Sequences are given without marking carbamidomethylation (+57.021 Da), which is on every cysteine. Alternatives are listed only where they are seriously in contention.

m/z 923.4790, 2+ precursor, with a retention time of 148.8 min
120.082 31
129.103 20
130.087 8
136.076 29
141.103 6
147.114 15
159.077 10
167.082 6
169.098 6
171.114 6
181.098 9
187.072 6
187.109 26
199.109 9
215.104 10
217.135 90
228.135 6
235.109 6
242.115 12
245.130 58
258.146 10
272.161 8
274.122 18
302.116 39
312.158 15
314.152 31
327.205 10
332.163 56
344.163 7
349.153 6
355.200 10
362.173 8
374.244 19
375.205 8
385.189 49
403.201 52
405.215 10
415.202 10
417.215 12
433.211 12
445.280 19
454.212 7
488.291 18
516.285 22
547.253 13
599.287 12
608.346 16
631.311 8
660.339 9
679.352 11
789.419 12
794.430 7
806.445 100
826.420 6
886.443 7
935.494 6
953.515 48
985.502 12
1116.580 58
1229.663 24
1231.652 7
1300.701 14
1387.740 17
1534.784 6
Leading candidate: DVPFSAIYFPTYANLK (confidence 99%)
PTMs: none | Monoisotopic mass: 1844.9349 Da | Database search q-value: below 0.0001 | Protein: Mitochondrial aspartate-glutamate transporter AGC1 (AGC1, Q5AL11) | Protein positions: 505-520 | Species: Candida albicans | Order taken from the database: D1-V2, P10-T11, N14-L15
Fragment matches: y7 (806.45); y9 (1116.58); internal-PFS (332.16); internal-PFSA (403.20); y8 (953.52); imm. F (120.08); internal-PFS-H2O (314.15); imm. Y (136.08); a2 (187.11); y10 (1229.66); internal-PFSAI (516.29); y1-H2O (129.10); y3 (374.24); y4 (445.28); y12 (1387.74); y5 (608.35); y1 (147.11); b3 (312.16); y11 (1300.70); internal-PTYAN (547.25); y7-NH3 (789.42); internal-PTYA (433.21); b6-H2O (599.29); internal-PFSAIY (679.35); b2 (215.10); internal-PTYANL (660.34); internal-PTY (362.17); y1-NH3 (130.09); internal-SAI (272.16); internal-PTY-H2O (344.16); internal-YAN (349.15)

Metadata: Sample from Candida albicans. The sample: material: isolated mitochondria; extract: FASP trypsin digest. Protein cleavage by trypsin. These are HCD spectra acquired on LTQ Orbitrap Elite.